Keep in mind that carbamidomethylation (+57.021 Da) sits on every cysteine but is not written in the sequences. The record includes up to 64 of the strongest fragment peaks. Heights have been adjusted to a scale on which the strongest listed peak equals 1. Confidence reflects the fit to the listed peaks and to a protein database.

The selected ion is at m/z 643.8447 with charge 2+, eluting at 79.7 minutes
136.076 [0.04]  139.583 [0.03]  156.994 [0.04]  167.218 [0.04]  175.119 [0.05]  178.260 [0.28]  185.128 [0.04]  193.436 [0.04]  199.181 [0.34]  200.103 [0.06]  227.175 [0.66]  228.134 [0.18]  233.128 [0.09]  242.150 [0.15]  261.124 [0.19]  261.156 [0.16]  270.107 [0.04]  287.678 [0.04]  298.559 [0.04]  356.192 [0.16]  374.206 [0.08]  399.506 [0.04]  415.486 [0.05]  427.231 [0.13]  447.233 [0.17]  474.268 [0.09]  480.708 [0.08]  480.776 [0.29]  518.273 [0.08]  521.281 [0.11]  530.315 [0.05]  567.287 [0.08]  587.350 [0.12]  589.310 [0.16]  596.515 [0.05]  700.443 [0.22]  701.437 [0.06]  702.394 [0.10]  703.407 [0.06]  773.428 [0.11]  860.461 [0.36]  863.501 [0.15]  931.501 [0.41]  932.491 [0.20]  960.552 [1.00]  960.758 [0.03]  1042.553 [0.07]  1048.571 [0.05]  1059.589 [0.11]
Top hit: [+43.0058]-ALQASALAAWGGK
Confidence: fairly high, 85%
Elemental formula: C57H91N17O17
Calculated mass: 1285.6779 Da
Error: -2.4 ppm
Bonds covered: 9 of 12
Organism: Mus musculus
Observed mass: 1285.675 Da
Peak identities:
136.076 [0.04](?)  139.583 [0.03](?)  156.994 [0.04](?)  167.218 [0.04](?)  175.119 [0.05](?)  178.260 [0.28](?)  185.128 [0.04](?)  193.436 [0.04](?)  199.181 [0.34](?)  200.103 [0.06](?)  227.175 [0.66](?)  228.134 [0.18](b2)  233.128 [0.09](?)  242.150 [0.15](?)  261.124 [0.19](?)  261.156 [0.16](y3)  270.107 [0.04](?)  287.678 [0.04](?)  298.559 [0.04](?)  356.192 [0.16](b3)  374.206 [0.08](?)  399.506 [0.04](?)  415.486 [0.05](?)  427.231 [0.13](b4)  447.233 [0.17](y4)  474.268 [0.09](?)  480.708 [0.08](?)  480.776 [0.29](?)  518.273 [0.08](y5)  521.281 [0.11](y11-H2O++)  530.315 [0.05](?)  567.287 [0.08](b6-H2O)  587.350 [0.12](?)  589.310 [0.16](y6)  596.515 [0.05](?)  700.443 [0.22](?)  701.437 [0.06](?)  702.394 [0.10](y7)  703.407 [0.06](?)  773.428 [0.11](y8)  860.461 [0.36](y9)  863.501 [0.15](?)  931.501 [0.41](y10)  932.491 [0.20](?)  960.552 [1.00](?)  960.758 [0.03](?)  1042.553 [0.07](?)  1048.571 [0.05](?)  1059.589 [0.11](?)

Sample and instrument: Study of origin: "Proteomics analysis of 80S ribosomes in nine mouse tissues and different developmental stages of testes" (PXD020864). The material is from Mus musculus. 80S monosomes isolated; proteins extracted in urea buffer, trypsin digested, desalted on tC18 Sep-Pak; nanoLC (Easy-nLC 1200, PepMap C18 trap and 25 cm analytical column) coupled to Orbitrap Fusion Lumos. Experimental condition: material: kidney; time: adult; extract: 80S ribosome (monosome) proteins. Enzyme used for proteolysis: trypsin. The fragmentation method was HCD, and the measurements were made on Orbitrap Fusion Lumos.